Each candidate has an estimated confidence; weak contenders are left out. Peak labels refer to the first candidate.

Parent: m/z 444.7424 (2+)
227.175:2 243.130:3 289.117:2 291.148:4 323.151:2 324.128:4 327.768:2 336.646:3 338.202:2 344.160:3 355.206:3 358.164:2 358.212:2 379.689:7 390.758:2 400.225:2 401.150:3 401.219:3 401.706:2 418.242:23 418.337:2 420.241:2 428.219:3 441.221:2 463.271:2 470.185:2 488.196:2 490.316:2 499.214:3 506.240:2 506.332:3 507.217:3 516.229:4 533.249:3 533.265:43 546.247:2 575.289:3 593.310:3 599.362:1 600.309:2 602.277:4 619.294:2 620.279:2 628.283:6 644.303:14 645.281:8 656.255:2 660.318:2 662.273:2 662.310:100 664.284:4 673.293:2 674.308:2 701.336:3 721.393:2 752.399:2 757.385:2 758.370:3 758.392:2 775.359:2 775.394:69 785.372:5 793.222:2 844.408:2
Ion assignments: y3+ +KDR at 418.242, y4+ +D at 533.265, y5+ +E at 662.310, y6+ +L at 775.394, b2+ +IL at 227.175, y3-NH3+ at 401.219, y5-H2O+ at 644.303, y5-NH3+ at 645.281, y6-H2O+ at 757.385, y6-NH3+ at 758.370, y6-NH3++ at 379.689, LED internal at 358.164, EDKD internal at 488.196
Proposed peptide: ILEDKDR - 0.95
Formula: C37H65N11O14
Monoisotopic mass: 887.4712 Da
Protein's organism: Caulobacter vibrioides
Neutral mass: 887.470 Da
Order not shown by the fragments: K5-R7

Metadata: The sample derives from Caulobacter vibrioides NA1000. The proteins were cleaved with trypsin. MS instrument: timsTOF Pro.